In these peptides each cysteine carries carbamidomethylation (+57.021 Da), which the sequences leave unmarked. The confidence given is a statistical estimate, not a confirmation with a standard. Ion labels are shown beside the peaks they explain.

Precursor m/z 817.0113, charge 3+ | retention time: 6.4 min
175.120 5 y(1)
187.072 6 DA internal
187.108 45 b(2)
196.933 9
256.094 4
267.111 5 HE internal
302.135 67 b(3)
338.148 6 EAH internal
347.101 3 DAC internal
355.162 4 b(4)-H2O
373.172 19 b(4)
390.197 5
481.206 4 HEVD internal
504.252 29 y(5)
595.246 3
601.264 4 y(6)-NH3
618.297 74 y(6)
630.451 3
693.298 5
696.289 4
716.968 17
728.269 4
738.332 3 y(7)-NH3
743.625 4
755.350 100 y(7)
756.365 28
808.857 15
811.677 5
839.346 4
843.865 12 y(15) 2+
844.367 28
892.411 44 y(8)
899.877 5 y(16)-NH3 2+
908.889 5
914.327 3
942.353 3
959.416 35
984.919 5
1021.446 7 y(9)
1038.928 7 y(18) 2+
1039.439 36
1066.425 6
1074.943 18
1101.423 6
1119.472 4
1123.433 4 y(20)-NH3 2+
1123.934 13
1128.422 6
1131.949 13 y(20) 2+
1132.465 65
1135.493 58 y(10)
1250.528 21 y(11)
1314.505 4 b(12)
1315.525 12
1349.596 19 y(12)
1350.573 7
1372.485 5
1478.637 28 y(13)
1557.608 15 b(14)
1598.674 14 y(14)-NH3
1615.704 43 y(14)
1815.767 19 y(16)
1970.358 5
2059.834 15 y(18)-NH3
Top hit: SVDACTEAHEVDNEHHNGANSR - 0.99
Error: +0.5 ppm | Protein's organism: Sordaria macrospora | Precursor neutral mass: 2448.012 Da | Order not shown by the fragments: S1-V2, C5-T6, G18-S21

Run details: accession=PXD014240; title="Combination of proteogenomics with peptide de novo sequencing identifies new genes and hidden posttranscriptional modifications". Taxon: Sordaria macrospora. Conditions of this sample: strain: R19027 (wild type); genotype: wild type; genome: PRJNA391581; material: mycelium; time: 7 days; medium: BMM liquid medium; method: trypsin digestion, pH 8. Protein digestion was performed with trypsin.